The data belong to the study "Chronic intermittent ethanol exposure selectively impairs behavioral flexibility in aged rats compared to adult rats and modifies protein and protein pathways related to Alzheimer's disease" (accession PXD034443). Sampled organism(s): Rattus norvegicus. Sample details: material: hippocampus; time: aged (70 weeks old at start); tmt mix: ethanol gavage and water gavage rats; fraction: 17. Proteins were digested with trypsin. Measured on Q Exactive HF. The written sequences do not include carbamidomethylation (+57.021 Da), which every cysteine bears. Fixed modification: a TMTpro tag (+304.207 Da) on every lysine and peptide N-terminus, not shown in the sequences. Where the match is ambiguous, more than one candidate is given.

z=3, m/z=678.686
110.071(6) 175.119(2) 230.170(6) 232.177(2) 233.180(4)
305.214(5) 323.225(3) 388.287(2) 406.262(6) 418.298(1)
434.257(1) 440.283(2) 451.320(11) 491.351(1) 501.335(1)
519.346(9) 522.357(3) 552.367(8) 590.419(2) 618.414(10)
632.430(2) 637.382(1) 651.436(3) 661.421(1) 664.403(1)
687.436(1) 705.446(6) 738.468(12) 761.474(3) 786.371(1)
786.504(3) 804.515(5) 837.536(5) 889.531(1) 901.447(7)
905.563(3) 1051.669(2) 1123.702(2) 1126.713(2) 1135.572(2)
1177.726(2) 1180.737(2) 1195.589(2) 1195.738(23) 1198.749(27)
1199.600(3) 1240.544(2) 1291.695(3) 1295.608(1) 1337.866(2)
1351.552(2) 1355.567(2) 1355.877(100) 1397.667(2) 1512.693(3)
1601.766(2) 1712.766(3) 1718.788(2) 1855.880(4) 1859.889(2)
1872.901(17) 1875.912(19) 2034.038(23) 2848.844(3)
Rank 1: QGGSPMIEGVDDAK, carrying a sodium ion in place of a proton (+21.982 Da) at an undetermined site (outside chance)
Measured neutral mass: 2033.036 Da
Peak annotations: cleaved tag = 305.214, y(1) = 451.320, y(2) = 522.357, y(3) = 637.382, b(11) = 1397.667, b(12) = 1512.693, y(13) = 1601.766, prec = 2034.038